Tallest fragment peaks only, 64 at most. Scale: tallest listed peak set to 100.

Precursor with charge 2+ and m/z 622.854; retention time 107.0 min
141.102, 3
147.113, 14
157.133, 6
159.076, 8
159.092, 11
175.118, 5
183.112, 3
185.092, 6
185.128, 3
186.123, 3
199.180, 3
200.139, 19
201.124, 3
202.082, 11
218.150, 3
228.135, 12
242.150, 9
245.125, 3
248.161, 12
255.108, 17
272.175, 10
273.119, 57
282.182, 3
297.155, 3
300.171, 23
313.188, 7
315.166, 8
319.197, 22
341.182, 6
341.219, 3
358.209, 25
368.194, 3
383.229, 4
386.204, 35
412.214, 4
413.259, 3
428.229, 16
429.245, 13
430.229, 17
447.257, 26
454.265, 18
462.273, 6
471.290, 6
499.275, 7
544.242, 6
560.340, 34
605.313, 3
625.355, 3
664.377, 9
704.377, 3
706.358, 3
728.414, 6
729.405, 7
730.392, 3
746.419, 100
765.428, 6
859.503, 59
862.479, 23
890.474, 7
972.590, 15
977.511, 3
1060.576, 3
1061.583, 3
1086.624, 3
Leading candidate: ASNLIWLQATK
ID confidence: confident, 99%
PTMs: none
Chemical formula: C57H93N15O16
Intensity explained: 77%
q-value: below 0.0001
Protein match: NADH dehydrogenase subunit (B9G79_03950, A0A1Z3N5N0)
Residues: 419-429
Organism: Bdellovibrio bacteriovorus
Interpreted peaks: 746.419 -> y6; 859.503 -> y7; 273.119 -> b3; 386.204 -> b4; 560.340 -> y5; 447.257 -> y4; 358.209 -> a4; 300.171 -> internal IW; 319.197 -> y3; 200.139 -> internal NL-CO; 255.108 -> b3-H2O; 430.229 -> y4-NH3; 428.229 -> internal WLQ; 972.590 -> y8; 147.113 -> y1; 429.245 -> y4-H2O; 228.135 -> internal NL; 248.161 -> y2; 159.092 -> immonium W; 202.082 -> internal SN; 272.175 -> internal IW-CO; 242.150 -> internal LQ; 315.166 -> internal SNL; 159.076 -> b2; 313.188 -> internal LQA; 728.414 -> y6-H2O; 245.125 -> a3; 341.219 -> internal NLI; 1086.624 -> y9; 368.194 -> b4-H2O; 297.155 -> internal SNL-H2O

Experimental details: Experimental condition: organism: Bdellovibrio bacteriovorus; material: cells; extract: whole cell extract; method: Q Exactive, HCD, 120 min gradient. The digest was prepared with trypsin. Dissociation method: HCD.